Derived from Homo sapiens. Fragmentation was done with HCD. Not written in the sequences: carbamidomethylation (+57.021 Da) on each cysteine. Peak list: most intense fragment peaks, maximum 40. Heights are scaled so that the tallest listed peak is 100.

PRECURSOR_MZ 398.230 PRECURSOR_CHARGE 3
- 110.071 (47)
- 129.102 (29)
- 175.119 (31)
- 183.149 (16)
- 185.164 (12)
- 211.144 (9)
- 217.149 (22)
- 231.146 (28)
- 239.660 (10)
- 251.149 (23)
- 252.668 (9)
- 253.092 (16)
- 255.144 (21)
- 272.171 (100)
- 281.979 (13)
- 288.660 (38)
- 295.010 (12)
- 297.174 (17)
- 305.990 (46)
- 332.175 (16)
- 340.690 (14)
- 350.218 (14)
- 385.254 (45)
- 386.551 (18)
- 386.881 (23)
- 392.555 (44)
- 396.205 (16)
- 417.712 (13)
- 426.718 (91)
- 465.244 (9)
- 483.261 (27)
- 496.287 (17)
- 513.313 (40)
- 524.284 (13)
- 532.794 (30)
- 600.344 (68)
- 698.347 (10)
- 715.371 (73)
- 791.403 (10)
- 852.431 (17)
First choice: KVLHDSQIPR 0.99
Elemental formula: C52H89N17O15
Theoretical neutral mass: 1191.6724 Da
Bond coverage: 9 of 9
Protein: Zinc finger protein 76 (ZNF76, P36508)
Position in protein: 144-153
Neutral mass: 1191.668 Da
Assigned peaks:
110.071  Imm-H
175.119  y1
211.144  b2-NH3
231.146  b4-NH3^2+
239.660  b4^2+
251.149  LH internal
253.092  HD internal
255.144  y2-NH3
272.171  y2
288.660  b5-NH3^2+
297.174  b5^2+
332.175  b6-NH3^2+
340.690  b6^2+
350.218  VLH internal
385.254  y3
392.555  prec-NH3^3+
396.205  b7-NH3^2+
417.712  y7-H2O^2+
426.718  y7^2+
465.244  VLHD internal
483.261  y8^2+
496.287  y4-NH3
513.313  y4
524.284  y9-NH3^2+
532.794  y9^2+
600.344  y5
698.347  y6-NH3
715.371  y6
791.403  b7-NH3
852.431  y7